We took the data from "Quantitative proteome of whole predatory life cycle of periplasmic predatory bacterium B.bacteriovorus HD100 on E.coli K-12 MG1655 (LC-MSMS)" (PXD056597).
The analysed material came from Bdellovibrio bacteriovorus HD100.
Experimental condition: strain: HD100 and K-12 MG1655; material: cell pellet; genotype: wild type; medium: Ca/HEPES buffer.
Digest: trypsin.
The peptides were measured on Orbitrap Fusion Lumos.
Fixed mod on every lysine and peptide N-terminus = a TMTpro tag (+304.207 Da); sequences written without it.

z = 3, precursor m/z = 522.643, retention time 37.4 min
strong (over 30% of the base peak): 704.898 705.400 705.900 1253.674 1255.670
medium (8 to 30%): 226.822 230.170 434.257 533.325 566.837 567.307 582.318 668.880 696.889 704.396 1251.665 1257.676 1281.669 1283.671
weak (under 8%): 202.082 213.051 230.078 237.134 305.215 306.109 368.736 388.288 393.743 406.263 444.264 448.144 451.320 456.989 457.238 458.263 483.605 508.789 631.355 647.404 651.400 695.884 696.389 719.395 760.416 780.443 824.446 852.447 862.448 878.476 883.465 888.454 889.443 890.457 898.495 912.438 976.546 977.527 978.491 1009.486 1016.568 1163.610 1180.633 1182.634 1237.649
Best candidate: EVPREEAK (strong)
Formula: C56[13C]14H118N14[15N]4O21
Explained intensity: 13%
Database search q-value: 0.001
From protein: Uncharacterized protein (Bd2035, Q6MLH5)
Protein's organism: Bdellovibrio bacteriovorus
Neutral mass: 1564.907 Da
Order taken from the database: P3-R4, E6-A7
Fragment ions: 451.320: y1 | 651.400: y3 | 780.443: y4 | 566.837: y7^2 | 434.257: b1 | 533.325: b2 | 393.743: b4^2 | 458.263: b5^2 | 1016.568: y6-NH3 | 508.789: y6-NH3^2 | 898.495: b5-NH3 | 406.263: a1 | 305.215: tag ion